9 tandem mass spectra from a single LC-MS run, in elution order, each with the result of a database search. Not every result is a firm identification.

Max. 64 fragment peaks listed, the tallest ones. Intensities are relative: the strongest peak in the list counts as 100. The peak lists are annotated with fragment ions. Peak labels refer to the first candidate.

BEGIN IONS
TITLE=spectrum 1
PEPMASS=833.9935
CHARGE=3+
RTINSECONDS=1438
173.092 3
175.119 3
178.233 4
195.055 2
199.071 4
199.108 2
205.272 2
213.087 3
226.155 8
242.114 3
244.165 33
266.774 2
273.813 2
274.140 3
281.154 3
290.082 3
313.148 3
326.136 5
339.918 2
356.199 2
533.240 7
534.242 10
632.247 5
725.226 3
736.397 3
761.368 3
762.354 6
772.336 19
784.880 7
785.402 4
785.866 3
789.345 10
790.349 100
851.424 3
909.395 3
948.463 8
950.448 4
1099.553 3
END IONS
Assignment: not identified

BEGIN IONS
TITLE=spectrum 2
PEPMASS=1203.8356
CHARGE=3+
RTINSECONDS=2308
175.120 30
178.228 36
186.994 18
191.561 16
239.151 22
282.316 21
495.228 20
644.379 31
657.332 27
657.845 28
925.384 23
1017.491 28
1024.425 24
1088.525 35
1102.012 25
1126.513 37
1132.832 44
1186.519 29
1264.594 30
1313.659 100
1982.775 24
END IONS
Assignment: no confident match

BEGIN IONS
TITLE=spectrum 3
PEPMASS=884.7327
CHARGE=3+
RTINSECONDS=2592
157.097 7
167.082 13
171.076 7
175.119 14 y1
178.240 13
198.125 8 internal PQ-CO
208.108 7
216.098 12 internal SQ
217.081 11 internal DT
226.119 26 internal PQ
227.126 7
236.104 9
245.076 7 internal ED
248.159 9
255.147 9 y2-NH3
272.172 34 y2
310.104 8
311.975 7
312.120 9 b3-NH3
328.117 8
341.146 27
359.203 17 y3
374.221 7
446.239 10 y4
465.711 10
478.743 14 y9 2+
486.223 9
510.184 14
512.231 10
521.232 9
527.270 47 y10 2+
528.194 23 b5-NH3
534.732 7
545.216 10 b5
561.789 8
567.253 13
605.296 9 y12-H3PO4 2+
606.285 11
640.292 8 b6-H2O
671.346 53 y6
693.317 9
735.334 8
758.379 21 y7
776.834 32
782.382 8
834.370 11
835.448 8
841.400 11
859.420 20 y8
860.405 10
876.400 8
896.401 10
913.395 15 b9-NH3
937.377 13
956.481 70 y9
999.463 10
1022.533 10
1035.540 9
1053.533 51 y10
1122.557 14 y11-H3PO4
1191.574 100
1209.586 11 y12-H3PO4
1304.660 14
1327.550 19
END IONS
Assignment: QAEDTISNASSQLSS(+79.97)PPTSPQSSPR
Estimated confidence: strong, 90%
Lower-ranked matches: QAEDTISNASSQLS(+79.97)SPPTSPQSSPR - very weak, 5%
Chemical formula: C104H171N32O47P
Protein match: Rap guanine nucleotide exchange factor 2 (Rapgef2, Q8CHG7)

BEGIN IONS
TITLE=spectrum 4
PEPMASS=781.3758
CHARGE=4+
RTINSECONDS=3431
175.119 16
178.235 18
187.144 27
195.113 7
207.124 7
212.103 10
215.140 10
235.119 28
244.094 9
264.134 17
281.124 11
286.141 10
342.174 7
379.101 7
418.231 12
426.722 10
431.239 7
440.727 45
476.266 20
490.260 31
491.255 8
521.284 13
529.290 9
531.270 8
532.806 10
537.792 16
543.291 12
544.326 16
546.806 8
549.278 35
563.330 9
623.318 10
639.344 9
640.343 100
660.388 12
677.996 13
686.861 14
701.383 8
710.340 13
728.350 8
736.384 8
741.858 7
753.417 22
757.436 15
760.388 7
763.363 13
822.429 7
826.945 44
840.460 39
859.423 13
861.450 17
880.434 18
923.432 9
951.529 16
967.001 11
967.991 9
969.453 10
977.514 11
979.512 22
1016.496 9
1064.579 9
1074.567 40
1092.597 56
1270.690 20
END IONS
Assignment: not identified

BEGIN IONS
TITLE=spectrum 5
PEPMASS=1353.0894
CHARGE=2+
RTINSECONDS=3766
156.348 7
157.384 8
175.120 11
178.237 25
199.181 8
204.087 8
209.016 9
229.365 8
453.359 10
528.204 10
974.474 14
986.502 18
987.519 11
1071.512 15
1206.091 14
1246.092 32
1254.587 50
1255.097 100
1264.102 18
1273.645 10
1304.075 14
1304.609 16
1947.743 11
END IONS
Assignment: unknown

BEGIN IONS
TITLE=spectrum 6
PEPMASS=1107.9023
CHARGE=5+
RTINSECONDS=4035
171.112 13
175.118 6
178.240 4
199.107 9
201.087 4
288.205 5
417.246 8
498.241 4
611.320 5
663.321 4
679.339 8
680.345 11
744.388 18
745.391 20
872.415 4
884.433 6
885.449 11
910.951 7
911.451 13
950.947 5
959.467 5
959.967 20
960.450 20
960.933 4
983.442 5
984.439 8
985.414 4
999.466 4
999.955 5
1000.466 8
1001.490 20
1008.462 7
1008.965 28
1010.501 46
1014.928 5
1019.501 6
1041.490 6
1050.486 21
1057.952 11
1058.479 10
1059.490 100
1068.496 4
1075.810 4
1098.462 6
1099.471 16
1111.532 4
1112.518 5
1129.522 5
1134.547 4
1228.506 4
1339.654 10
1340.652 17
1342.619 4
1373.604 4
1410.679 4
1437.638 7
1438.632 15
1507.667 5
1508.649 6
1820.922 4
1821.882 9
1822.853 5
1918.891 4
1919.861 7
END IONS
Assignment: no peptide assigned

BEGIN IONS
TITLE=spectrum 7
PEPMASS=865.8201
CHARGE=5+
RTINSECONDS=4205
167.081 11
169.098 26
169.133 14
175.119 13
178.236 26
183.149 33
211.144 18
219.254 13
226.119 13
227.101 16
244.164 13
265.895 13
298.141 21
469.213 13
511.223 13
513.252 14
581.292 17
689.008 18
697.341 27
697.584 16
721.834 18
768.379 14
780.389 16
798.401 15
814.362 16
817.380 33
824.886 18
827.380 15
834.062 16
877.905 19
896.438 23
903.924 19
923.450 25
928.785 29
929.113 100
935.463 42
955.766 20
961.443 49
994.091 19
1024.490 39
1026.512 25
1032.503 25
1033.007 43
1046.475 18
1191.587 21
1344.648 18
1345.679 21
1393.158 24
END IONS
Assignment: not identified

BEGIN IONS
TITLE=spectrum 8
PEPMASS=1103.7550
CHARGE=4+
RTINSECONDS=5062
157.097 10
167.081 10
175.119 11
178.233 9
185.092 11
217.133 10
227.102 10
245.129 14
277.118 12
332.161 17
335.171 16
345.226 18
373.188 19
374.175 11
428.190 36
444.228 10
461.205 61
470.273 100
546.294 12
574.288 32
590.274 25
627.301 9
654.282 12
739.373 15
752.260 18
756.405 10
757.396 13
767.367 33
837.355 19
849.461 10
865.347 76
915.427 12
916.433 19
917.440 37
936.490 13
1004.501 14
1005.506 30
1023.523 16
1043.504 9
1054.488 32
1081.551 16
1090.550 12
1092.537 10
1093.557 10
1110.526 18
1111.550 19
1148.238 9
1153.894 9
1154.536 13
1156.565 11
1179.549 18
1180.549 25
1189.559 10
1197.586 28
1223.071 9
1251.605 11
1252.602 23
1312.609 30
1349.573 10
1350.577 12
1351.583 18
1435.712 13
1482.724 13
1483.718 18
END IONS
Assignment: no reliable match

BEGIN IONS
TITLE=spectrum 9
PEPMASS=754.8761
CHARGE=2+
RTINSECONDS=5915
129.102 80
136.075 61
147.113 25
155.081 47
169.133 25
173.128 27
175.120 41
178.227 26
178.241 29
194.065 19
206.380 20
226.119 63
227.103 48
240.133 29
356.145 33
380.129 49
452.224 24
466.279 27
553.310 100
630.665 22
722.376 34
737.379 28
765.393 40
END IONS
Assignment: not identified

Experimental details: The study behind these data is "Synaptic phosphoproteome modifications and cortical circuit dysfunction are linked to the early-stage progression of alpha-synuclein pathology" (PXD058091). Species of origin: Mus musculus. Sample details: strain: C57; material: sensorimotor cortex homogenate; treatment: monomeric alpha-synuclein (control); time: 3 months post-injection; extract: phosphopeptide enrichment (PolyMAC). Enzymatic digestion was performed using trypsin. MS/MS on Orbitrap Fusion Lumos, fragmentation by HCD.